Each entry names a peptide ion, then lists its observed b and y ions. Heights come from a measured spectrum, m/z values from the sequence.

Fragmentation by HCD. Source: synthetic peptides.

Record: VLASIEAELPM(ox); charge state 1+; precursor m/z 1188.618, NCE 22
166.05 : 0.5 y1
263.11 : 13.9 y2
371.23 : 0.7 b4
376.19 : 8.6 y3
484.31 : 2.6 b5
505.23 : 1.7 y4
576.27 : 3.2 y5
613.36 : 6.1 b6
684.39 : 9.6 b7
705.31 : 3.0 y6
813.44 : 64.9 b8
818.40 : 1.1 y7
905.43 : 0.7 y8
926.52 : 100.0 b9
976.47 : 0.6 y9
1023.57 : 2.6 b10

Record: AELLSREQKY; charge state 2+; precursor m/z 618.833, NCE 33
182.08 : 11.9 y1
201.09 : 100.0 b2
310.18 : 21.2 y2
314.17 : 48.7 b3
427.26 : 3.1 b4
438.23 : 3.3 y3
462.25 : 9.6 y7 2+
518.79 : 36.9 y8 2+
528.30 : 5.0 b9 2+
583.31 : 13.2 y9 2+
670.39 : 7.4 b6
723.38 : 9.1 y5
799.43 : 19.7 b7
810.41 : 80.3 y6
923.49 : 73.5 y7
927.49 : 46.7 b8
1036.58 : 51.1 y8
1055.58 : 9.5 b9
1165.62 : 2.8 y9

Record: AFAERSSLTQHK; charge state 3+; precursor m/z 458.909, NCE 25
147.11 : 0.9 y1
219.11 : 9.4 b2
257.14 : 0.6 y4 2+
284.17 : 1.6 y2
288.15 : 0.3 b5 2+
290.15 : 0.4 b3
375.18 : 0.3 b7 2+
412.23 : 0.5 y3
478.77 : 0.8 y8 2+
513.28 : 3.0 y4
543.29 : 9.0 y9 2+
578.81 : 100.0 y10 2+
614.81 : 0.4 b11 2+
652.34 : 18.8 y11 2+
749.36 : 1.1 b7
800.43 : 0.4 y7
1091.55 : 0.3 b10

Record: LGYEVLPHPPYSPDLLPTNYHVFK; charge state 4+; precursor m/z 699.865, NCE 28
147.11 : 4.0 y1
171.11 : 8.6 b2
294.18 : 5.7 y2
334.18 : 7.4 b3
393.25 : 2.3 y3
454.73 : 1.2 y7 2+
463.22 : 10.6 b4
503.26 : 95.1 y8 2+
503.77 : 45.4 b9 2+
530.31 : 2.9 y4
559.80 : 10.6 y9 2+
562.29 : 14.1 b5
629.99 : 2.9 y16 3+
633.83 : 1.8 b11 2+
675.37 : 10.1 b6
677.35 : 7.1 b12 2+
693.37 : 6.5 y5
708.03 : 2.1 y18 3+
722.39 : 3.6 y12 2+
725.87 : 1.7 b13 2+
745.72 : 1.9 y19 3+
778.75 : 5.3 y20 3+
783.39 : 35.8 b14 2+
807.41 : 7.3 y6
821.76 : 2.4 y21 3+
839.93 : 16.6 b15 2+
876.12 : 2.1 y22 3+
895.12 : 2.5 y23 3+
896.47 : 3.3 b16 2+
908.46 : 8.7 y7
909.48 : 7.8 b8
944.49 : 9.4 y16 2+
945.00 : 9.1 b17 2+
1005.52 : 100.0 y8
1061.54 : 2.9 y18 2+
1118.08 : 2.0 y19 2+
1118.60 : 9.5 y9
1231.68 : 2.7 y10
1353.68 : 1.7 b12
1565.76 : 3.1 b14
1678.85 : 1.8 b15

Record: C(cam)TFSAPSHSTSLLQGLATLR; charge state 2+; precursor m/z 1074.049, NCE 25
175.12 : 13.0 y1
460.29 : 12.4 y4
567.22 : 12.3 b5
630.39 : 11.3 y6
758.45 : 10.8 y7
790.94 : 99.1 y15 2+
826.46 : 27.4 y16 2+
869.98 : 41.2 y17 2+
888.37 : 12.7 b8
943.51 : 63.8 y18 2+
975.40 : 9.0 b9
1172.70 : 11.6 y11
1259.73 : 33.8 y12
1580.88 : 100.0 y15

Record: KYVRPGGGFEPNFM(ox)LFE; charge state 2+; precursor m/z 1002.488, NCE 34
148.06 : 13.3 y1
292.17 : 5.3 b2
295.13 : 55.6 y2
391.23 : 8.5 b3
546.29 : 14.9 b10 2+
547.34 : 48.7 b4
594.81 : 11.5 b11 2+
651.83 : 47.0 b12 2+
725.37 : 76.5 b13 2+
798.89 : 69.0 b14 2+
855.43 : 22.5 b15 2+
913.41 : 12.0 y7
928.96 : 5.3 b16 2+
962.52 : 16.7 b9
1091.56 : 100.0 b10
1188.62 : 3.6 b11
1302.66 : 17.8 b12
1449.73 : 5.5 b13

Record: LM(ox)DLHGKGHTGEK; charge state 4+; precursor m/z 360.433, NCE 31
147.11 : 85.3 y1
261.13 : 18.1 b2
286.15 : 17.7 y5 2+
314.66 : 11.0 y6 2+
317.50 : 34.0 y9 3+
333.18 : 42.1 y3
355.19 : 29.6 y10 3+
376.15 : 41.9 b3
393.54 : 18.8 y11 3+
407.21 : 62.6 y8 2+
434.22 : 53.0 y4
475.74 : 100.0 y9 2+
532.29 : 11.3 y10 2+
589.80 : 14.7 y11 2+
628.30 : 46.5 y6
813.42 : 37.8 y8

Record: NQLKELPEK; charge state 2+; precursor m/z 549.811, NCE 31
147.11 : 40.8 y1
243.11 : 86.9 b2
276.16 : 10.7 y2
356.19 : 34.3 b3
372.22 : 2.7 y6 2+
373.21 : 94.3 y3
428.76 : 8.3 y7 2+
486.29 : 33.8 y4
492.79 : 14.9 y8 2+
613.33 : 18.3 b5
615.33 : 40.3 y5
726.41 : 32.0 b6
743.43 : 65.1 y6
823.47 : 1.9 b7
856.51 : 100.0 y7
952.51 : 12.9 b8